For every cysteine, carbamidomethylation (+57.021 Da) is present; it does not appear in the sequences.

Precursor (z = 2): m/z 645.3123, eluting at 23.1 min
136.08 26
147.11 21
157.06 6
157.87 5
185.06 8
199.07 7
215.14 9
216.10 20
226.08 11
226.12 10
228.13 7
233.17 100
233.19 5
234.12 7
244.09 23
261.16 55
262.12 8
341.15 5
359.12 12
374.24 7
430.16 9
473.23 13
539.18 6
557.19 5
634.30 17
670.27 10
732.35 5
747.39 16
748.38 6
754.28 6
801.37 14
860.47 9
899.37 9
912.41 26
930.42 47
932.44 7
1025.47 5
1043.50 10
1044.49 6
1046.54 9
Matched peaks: 147.11 -> y1, 216.10 -> a2, 226.08 -> b2-H2O, 244.09 -> b2, 261.16 -> y2, 359.12 -> b3, 430.16 -> b4, 634.30 -> y5, 747.39 -> y6, 860.47 -> y7, 1046.54 -> y9
Interpretation: NEDALINMQNK (very strong)
Mods: none; Elemental formula: C52H88N16O20S; Monoisotopic mass: 1288.6082 Da; Matched intensity: 34%; Cleavages seen: 7 of 10; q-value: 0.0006; Measured neutral mass: 1288.610 Da

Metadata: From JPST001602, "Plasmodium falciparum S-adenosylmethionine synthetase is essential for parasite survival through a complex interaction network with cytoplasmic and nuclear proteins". Cleaved with trypsin. Fragmented using HCD.